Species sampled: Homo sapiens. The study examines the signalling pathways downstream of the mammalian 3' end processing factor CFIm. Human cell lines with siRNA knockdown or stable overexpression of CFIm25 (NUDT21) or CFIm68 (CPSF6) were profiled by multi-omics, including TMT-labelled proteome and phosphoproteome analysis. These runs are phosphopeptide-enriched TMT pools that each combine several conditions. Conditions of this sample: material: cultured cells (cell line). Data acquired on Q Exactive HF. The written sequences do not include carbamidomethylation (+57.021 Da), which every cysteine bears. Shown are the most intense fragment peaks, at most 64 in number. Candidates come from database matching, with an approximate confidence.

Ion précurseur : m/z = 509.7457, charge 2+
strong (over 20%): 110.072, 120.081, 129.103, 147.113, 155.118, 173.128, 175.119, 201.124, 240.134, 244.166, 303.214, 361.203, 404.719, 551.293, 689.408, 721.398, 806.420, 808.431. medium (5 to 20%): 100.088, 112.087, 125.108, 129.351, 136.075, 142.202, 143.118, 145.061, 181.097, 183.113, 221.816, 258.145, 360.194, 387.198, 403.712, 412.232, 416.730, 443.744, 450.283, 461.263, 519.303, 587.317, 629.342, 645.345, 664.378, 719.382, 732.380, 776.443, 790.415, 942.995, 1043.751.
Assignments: nothing assigned
Plausible peptides: unknown
Precursor neutral mass: 1017.477 Da